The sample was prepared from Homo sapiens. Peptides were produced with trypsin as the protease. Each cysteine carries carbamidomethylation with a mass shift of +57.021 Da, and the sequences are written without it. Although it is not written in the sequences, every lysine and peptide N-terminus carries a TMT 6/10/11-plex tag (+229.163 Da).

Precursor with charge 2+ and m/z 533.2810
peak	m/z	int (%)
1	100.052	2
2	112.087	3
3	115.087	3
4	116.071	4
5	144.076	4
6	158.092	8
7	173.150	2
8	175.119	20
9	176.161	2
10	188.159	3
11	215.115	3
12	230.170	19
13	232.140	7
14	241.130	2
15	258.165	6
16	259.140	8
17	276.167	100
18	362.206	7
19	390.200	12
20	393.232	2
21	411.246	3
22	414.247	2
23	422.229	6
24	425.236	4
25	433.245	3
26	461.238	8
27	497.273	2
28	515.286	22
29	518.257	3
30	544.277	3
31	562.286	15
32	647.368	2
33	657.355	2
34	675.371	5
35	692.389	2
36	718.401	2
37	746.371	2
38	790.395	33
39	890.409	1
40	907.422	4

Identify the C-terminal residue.
It is arginine (R).

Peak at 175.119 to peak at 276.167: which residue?
Taking the difference yields 101.048, in agreement with threonine (T), residue mass 101.048.

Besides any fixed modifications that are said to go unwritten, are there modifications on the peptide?
Negative.

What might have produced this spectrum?
CATLDTR
Estimated confidence: 0.98
Competing matches: none

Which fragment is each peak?
175.12 → y1
276.17 → y2
390.20 → b1
461.24 → b2
562.29 → b3
675.37 → b4
790.40 → b5
158.09 → y1-NH3
259.14 → y2-NH3
544.28 → b3-H2O
657.36 → b4-H2O
362.21 → a1
433.25 → a2
112.09 → imm(R-NH3)
230.17 → cleaved tag

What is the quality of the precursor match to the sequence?
We calculate m/z 533.2816, so the error is -1.2 ppm.